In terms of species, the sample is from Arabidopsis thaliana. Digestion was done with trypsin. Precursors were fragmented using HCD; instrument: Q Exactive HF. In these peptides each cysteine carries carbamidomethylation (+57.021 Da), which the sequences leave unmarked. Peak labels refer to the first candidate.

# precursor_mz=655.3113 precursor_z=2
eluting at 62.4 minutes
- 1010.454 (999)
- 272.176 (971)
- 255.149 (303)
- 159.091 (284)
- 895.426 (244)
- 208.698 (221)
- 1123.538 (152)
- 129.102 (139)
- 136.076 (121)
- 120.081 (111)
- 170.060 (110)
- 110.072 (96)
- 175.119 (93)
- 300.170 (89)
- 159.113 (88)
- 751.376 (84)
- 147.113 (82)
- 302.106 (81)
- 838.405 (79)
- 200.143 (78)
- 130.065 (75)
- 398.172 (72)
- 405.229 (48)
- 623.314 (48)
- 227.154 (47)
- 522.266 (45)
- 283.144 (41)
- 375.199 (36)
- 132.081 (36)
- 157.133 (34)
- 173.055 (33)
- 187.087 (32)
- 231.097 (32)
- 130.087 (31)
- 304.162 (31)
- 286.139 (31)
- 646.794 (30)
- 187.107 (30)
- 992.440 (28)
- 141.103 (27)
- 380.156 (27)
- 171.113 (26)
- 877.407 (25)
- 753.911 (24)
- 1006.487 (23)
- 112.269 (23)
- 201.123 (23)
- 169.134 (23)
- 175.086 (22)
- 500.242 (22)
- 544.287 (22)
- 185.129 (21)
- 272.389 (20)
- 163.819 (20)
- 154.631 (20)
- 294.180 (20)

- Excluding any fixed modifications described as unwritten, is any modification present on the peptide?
  No, none.

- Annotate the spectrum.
  175.119 (y1 +R) | 304.162 (y2 +E) | 375.199 (y3 +A) | 522.266 (y4 +F) | 623.314 (y5 +T) | 751.376 (y6 +Q) | 838.405 (y7 +S) | 895.426 (y8 +G) | 1010.454 (y9 +D) | 1123.538 (y10 +I) | 300.170 (b2 +WI) | 992.440 (y9-H2O) | 272.176 (a2) | 646.794 (precursor-NH3++) | 173.055 (internal DG) | 286.139 (internal IDG) | 120.081 (imm F) | 159.091 (imm W)

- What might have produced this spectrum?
  WIDGSQTFAER (99%)

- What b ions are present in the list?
  b2.